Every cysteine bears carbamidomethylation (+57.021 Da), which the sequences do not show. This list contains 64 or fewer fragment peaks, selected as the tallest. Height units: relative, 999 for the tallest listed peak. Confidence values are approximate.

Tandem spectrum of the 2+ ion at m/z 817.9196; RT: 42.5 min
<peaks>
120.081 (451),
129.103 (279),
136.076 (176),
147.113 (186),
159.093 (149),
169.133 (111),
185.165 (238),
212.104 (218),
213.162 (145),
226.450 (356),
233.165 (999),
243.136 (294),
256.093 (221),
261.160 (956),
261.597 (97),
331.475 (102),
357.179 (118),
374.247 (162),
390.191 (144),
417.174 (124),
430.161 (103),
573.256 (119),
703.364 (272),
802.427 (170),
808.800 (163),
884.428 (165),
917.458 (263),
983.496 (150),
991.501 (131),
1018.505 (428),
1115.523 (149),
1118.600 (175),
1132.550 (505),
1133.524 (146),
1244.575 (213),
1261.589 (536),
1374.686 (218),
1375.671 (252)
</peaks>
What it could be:
1. FLLENTDVANEIEK, high
Modifications: none
Elemental formula: C72H115N17O26
Explained intensity: 64%
Backbone bonds with an ion: 8 of 13
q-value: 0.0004
Order not shown by the fragments: F1-L2, A9-E13
Assignments:
233.165	a2
261.160	b2
1261.589	y11
1132.550	y10
120.081	immonium F
1018.505	y9
243.136	int LE
129.103	y1-H2O
703.364	y6
917.458	y8
1374.686	y12
1244.575	y11-NH3
147.113	y1
802.427	y7
374.247	b3
1115.523	y10-NH3
357.179	int LEN

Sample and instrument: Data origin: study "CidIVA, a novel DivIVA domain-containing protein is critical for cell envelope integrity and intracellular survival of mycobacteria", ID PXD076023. Experimental condition: organism: Mycobacterium smegmatis; material: cell lysate immunoprecipitate; treatment: anti-FLAG pull-down; time: 12 h growth. Digested with trypsin. Fragmentation: HCD; instrument: orbitrap.